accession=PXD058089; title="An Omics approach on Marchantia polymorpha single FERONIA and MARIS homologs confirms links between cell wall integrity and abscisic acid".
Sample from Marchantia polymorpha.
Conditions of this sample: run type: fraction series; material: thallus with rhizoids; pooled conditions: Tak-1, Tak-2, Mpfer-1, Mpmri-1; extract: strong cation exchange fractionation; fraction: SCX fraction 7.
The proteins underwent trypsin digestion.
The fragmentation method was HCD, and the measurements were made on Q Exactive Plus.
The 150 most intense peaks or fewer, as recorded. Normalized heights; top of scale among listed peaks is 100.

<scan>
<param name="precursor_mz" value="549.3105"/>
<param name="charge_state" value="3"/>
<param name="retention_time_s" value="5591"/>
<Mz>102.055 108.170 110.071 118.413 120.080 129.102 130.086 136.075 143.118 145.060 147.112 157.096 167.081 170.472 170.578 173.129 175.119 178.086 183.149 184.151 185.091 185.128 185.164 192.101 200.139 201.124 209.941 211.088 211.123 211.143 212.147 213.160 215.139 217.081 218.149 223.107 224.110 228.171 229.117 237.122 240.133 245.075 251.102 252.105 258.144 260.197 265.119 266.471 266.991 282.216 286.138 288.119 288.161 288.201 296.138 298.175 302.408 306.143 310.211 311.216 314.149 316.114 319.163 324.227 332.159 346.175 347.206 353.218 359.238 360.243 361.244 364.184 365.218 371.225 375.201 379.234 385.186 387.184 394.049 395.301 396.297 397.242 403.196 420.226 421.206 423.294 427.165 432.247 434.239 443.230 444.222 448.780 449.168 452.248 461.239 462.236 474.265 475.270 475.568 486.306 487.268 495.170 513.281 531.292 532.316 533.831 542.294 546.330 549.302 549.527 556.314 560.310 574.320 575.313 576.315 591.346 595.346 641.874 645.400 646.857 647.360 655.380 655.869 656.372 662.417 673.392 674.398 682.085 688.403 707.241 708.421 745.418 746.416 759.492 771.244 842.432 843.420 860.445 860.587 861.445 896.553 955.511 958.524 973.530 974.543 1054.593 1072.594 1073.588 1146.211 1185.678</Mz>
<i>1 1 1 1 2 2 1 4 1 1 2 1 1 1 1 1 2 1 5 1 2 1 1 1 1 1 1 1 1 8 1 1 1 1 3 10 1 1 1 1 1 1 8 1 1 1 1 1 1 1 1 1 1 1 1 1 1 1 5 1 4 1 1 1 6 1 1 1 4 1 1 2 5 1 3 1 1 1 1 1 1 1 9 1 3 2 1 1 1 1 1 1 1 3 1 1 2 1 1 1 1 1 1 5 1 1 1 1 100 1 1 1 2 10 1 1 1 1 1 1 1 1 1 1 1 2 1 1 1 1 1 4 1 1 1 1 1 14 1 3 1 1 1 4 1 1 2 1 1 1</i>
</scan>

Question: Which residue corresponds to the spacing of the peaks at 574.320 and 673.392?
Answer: Spacing 99.072 -> valine (V), residue mass 99.068.

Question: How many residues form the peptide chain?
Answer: 15 residues.

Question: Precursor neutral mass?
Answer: Neutral mass = 3 × (m/z − 1.00728) = 1644.910 Da.

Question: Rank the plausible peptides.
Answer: SYLPLVIN(+0.98)GITDAIR
Posterior probability: 99%

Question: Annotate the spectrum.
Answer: 136.075 [Imm-Y], 175.119 [y1], 183.149 [internal LP-CO], 184.151 [internal LP-CO iso1], 185.128 [internal AI], 185.164 [internal LV-CO], 201.124 [internal IN(+0.98)-CO], 211.143 [internal LP], 212.147 [internal LP iso1], 213.160 [internal LV], 215.139 [internal IT], 217.081 [internal TD], 223.107 [a2], 224.110 [a2 iso1], 229.117 [internal IN(+0.98)], 251.102 [b2], 252.105 [b2 iso1], 286.138 [internal IN(+0.98)G], 288.119 [internal TDA], 288.161 [y5^2+], 288.201 [y2], 310.211 [internal PLV], 311.216 [internal PLV iso1], 324.227 [internal LPL], 346.175 [b3-H2O], 359.238 [y3], 360.243 [y3 iso1], 364.184 [b3], 387.184 [internal N(+0.98)GIT], 423.294 [internal LPLV], 443.230 [b4-H2O], 461.239 [b4], 474.265 [y4], 475.270 [y4 iso1], 487.268 [y9^2+], 546.330 [a5], 556.314 [b5-H2O], 574.320 [b5], 575.313 [y5], 576.315 [y5 iso1], 595.346 [internal PLVIN(+0.98)G], 641.874 [y12^2+], 645.400 [a6], 655.380 [b6-H2O], 673.392 [b6], 674.398 [b6 iso1], 688.403 [y6], 745.418 [y7], 746.416 [y7 iso1], 842.432 [y8-H2O], 843.420 [y8-NH3], 860.445 [y8], 861.445 [y8 iso1], 955.511 [y9-H2O], 958.524 [b9], 973.530 [y9], 1072.594 [y10], 1073.588 [y10 iso1], 1185.678 [y11]

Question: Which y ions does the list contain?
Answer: y1, y2, y3, y4, y5, y6, y7, y8, y9, y10, y11 and y12.

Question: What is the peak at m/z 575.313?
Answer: m/z 575.313, ion y5, the last 5 residues (TDAIR), charge 1+.

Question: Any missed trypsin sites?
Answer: Missed sites: 0.